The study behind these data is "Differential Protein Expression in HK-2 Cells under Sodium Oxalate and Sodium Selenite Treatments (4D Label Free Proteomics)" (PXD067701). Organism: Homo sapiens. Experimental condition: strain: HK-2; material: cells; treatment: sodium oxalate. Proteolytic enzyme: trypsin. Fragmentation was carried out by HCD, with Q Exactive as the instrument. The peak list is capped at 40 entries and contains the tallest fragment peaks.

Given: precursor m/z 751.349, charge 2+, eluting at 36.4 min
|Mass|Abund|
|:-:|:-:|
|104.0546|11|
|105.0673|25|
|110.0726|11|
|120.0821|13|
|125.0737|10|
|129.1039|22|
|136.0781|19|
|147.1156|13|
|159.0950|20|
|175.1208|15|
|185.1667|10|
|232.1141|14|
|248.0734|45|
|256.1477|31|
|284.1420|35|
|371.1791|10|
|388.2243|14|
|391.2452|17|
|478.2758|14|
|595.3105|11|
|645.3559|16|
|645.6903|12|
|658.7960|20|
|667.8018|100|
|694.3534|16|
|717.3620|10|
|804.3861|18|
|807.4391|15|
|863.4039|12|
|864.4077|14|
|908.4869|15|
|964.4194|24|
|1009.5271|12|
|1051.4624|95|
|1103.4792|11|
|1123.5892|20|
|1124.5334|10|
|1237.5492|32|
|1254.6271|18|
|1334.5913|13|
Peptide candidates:
#1 SC[+57.0215]MNTTLSESPFK (near certain, 99%)
Formula: C62H100N16O23S2
Calculated mass: 1500.6589 Da
Intensity explained: 26%
Bond coverage: 8 of 12
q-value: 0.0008
From protein: Inorganic pyrophosphatase (PPA1, Q15181)
Protein's organism: Homo sapiens
Peptide ends: one end was not made by the enzyme
Identified fragments: 248.0734 = b2+, 129.1039 = y1-H2O+, 1123.5892 = y10+, 1254.6271 = y11+, 391.2452 = y3+, 694.3534 = y6+, 908.4869 = y8+, 807.4391 = y7+, 478.2758 = y4+, 147.1156 = y1+, 120.0821 = imm(F), 104.0546 = imm(M)